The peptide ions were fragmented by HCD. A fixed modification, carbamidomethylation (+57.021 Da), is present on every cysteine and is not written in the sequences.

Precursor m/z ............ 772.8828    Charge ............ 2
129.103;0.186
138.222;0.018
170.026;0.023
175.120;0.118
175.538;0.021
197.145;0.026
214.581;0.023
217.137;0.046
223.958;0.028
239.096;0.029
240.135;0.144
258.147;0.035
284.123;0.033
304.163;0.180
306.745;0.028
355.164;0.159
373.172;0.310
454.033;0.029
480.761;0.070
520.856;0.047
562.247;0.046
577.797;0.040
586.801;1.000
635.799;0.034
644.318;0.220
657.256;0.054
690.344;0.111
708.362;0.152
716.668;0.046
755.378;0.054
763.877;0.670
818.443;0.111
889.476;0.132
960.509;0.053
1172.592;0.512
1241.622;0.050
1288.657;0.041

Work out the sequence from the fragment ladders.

Taking the precursor at m/z 772.8828 with its charge of 2+, we get a neutral mass of 1543.751 Da.

Beginning at water plus a proton (19.018), read the y ions from the C-terminus:
y1 175.120: +156.102 = R
y2 304.163: +129.043 = E
y4 562.247: +258.084 = tentatively E + E
y5 690.344: +128.097 = K
y6 818.443: +128.099 = K
y7 889.476: +71.033 = A
y8 960.509: +71.033 = A
y10 1172.592: +212.083 = a gap consistent with D + P
Final y -> MH+: 372.17 = tentatively W + W

b ladder, starting at 1.007 for a proton, read from the N-terminus:
b2 258.147: +257.140 = a gap consistent with E + K, or R + T
b3 373.172: +115.025 = D

The steps fix <257.140>D<212.083>AAKK<258.084>ER, where a mass stands for residues that they leave open.

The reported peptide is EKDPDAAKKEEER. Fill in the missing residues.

EK accounts for the 257.140 gap (calc. 257.138).
PD accounts for the 212.083 gap (calc. 212.080).
EE accounts for the 258.084 gap (calc. 258.085).
Calculated mass 1543.748 Da; observed 1543.751 Da.

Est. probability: 99%
Peak assignments: 175.12 -> y1; 240.14 -> b2-H2O; 258.15 -> b2; 284.12 -> internal-PDA; 304.16 -> y2; 355.16 -> b3-H2O; 373.17 -> b3; 480.76 -> y8^2+; 562.25 -> y4; 577.80 -> y10-H2O^2+; 586.80 -> y10^2+; 635.80 -> y11-NH3^2+; 644.32 -> y11^2+; 690.34 -> y5; 708.36 -> y12^2+; 763.88 -> prec-H2O^2+; 818.44 -> y6; 889.48 -> y7; 960.51 -> y8; 1172.59 -> y10